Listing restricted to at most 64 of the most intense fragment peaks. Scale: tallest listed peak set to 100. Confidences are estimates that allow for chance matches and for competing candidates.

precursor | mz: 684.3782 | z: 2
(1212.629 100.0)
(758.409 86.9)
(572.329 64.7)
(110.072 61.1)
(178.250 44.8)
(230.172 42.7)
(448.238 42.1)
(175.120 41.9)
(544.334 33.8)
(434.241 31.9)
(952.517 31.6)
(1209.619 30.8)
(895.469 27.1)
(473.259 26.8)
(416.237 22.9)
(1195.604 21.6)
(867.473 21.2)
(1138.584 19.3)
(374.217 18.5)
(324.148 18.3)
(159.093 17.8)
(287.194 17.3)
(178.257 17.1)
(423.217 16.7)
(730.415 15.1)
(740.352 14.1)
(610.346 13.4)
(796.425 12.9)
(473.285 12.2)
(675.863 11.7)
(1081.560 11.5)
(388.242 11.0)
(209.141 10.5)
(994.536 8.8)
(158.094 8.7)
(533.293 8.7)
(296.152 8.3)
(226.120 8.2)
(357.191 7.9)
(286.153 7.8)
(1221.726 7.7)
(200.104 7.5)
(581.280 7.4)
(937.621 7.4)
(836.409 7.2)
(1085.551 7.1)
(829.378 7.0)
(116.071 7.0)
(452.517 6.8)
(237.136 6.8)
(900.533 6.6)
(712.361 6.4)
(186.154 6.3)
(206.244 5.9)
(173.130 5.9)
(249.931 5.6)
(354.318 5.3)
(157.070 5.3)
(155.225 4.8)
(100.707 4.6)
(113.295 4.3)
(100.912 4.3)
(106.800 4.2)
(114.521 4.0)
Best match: (tmt)-GEGVWHVAQR
Reliability: almost certain
PTMs: a TMT 6/10/11-plex tag on the N-terminus | Formula: C58[13C]4H95N18[15N]O16 | Theoretical neutral mass: 1366.7309 Da | Precursor error: +8.0 ppm | Intensity explained: 64% | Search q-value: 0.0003 | Protein: CO-methylating acetyl-CoA synthase (Dhaf_2797, B8FXA2) | Organism: Desulfitobacterium hafniense | Measured neutral mass: 1366.742 Da | Specificity: one end was not made by the enzyme | Order not fixed by the main ion series: none
Annotation:
- b5, 758.409
- b4, 572.329
- Imm-H, 110.072
- whole tag, 230.172
- b6(2+), 448.238
- y1, 175.120
- a4, 544.334
- y8, 952.517
- b6, 895.469
- b3, 473.259
- b2, 416.237
- a6, 867.473
- y3, 374.217
- int WH, 324.148
- Imm-W, 159.093
- b1, 287.194
- int VWH, 423.217
- a5, 730.415
- y5, 610.346
- y6, 796.425
- y4, 473.285
- p-17(2+), 675.863
- y9, 1081.560
- a2, 388.242
- int HV-28, 209.141
- b7, 994.536
- y1-17, 158.094
- b8(2+), 533.293
- int WH-28, 296.152
- y3-17, 357.191
- y2-17, 286.153
- int AQ, 200.104
- int HV, 237.136

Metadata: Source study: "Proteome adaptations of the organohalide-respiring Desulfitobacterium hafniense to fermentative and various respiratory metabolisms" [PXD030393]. This sample is of Desulfitobacterium hafniense DCB-2 origin. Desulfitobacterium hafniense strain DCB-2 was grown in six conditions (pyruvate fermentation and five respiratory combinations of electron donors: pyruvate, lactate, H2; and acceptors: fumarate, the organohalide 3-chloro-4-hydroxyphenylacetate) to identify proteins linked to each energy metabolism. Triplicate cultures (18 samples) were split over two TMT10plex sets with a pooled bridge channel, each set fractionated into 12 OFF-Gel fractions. Recorded for this sample: strain: DCB-2; material: cells; extract: OFF-Gel peptide fraction; fraction: 10. Enzyme used for proteolysis: trypsin. MS/MS on Orbitrap Fusion Lumos, fragmentation by HCD.